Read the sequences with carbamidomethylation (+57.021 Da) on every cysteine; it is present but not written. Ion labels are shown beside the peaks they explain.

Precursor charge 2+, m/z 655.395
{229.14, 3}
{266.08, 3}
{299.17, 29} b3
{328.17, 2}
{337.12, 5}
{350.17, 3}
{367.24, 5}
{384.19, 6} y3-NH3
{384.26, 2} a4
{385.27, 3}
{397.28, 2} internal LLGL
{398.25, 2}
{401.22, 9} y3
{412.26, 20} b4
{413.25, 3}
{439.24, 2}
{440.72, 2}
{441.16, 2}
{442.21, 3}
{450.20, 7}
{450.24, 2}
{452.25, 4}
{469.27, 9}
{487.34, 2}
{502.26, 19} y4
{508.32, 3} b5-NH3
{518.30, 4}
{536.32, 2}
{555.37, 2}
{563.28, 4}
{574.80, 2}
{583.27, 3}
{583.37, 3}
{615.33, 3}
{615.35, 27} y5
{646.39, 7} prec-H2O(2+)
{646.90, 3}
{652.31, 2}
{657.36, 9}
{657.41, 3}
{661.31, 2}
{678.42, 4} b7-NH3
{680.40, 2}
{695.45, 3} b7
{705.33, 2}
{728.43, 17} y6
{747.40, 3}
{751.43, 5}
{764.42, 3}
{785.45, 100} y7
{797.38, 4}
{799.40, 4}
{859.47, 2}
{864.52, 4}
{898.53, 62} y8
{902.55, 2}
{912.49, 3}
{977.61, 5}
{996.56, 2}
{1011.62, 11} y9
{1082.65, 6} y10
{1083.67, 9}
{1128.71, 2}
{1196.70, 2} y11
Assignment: INALLGLITPER [75%]
Neutral mass: 1308.775 Da

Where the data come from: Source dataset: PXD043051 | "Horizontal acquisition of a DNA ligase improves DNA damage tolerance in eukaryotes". The biological material was derived from Adineta vaga. Recorded for this sample: material: whole animal soluble protein extract. Proteins were subjected to digestion with trypsin. Acquisition instrument: timsTOF Pro.